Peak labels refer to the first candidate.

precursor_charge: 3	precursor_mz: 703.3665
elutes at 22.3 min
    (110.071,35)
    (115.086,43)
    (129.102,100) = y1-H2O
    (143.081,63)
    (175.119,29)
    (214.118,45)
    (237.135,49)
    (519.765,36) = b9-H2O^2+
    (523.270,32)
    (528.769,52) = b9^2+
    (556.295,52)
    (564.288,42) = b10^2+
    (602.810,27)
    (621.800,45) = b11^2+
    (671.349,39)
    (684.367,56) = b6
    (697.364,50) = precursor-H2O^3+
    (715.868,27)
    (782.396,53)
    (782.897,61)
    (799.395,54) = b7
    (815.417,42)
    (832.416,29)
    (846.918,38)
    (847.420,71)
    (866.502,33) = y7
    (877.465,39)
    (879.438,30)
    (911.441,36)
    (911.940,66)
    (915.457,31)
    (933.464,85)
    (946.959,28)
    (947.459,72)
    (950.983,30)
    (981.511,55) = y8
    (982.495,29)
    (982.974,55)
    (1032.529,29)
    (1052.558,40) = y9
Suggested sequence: LGRELDDKEADYVSKLEK
Probability: 90%
Monoisotopic mass: 2107.0797 Da
Explained intensity: 31%
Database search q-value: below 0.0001
From protein: Non-specific serine/threonine protein kinase (Amuc_1769, B2UMN1)
Species: Akkermansia muciniphila
Observed mass: 2107.078 Da
Order taken from the database: L1-D6, K8-E9, Y12-K18

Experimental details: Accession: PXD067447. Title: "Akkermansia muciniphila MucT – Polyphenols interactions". Material from Akkermansia muciniphila ATCC BAA-835 was analysed. The sample: strain: MucT (ATCC BAA-835); material: cells; medium: basal medium; treatment: vehicle control; time: 21 h. The protease used was trypsin. The mass spectrometer used was Orbitrap Exploris 480, with HCD as the fragmentation method.